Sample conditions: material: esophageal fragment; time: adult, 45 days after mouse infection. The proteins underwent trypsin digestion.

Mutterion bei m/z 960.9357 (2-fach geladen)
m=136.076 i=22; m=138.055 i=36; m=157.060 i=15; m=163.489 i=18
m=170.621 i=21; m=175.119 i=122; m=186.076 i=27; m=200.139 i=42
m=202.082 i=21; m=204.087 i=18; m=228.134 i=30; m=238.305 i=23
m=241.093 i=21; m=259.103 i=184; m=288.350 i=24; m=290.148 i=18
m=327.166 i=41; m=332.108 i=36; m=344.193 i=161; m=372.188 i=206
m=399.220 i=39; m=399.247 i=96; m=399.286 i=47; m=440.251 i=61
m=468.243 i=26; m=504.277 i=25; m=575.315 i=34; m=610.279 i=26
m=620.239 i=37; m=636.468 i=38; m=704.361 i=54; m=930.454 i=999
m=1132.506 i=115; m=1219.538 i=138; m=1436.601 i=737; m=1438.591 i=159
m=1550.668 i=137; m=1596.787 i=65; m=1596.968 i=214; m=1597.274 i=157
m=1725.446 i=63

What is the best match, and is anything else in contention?
GSNLIGC(+57.02)SSDPEEATLDR
Probability: 99%

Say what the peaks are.
| m/z | ion |
|---|---|
| 175.12 | y1 |
| 290.15 | y2 |
| 504.28 | y4 |
| 575.32 | y5 |
| 704.36 | y6 |
| 930.45 | y8 |
| 1132.51 | y10 |
| 1219.54 | y11 |
| 610.28 | y11(2+) |
| 1436.60 | y13 |
| 259.10 | b3 |
| 372.19 | b4 |
| 241.09 | b3-H2O |
| 468.24 | b5-NH3 |
| 344.19 | a4 |
| 200.14 | internal NL-CO |
| 202.08 | internal SN |
| 228.13 | internal NL |

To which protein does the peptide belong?
Putative geranylgeranyl transferase type I beta subunit (A0A3Q0KH23), residues 83 to 100.

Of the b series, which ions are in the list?
b3 and b4.

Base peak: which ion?
m/z 930.454 represents y8, namely the last 8 residues (PEEATLDR), charge 1+.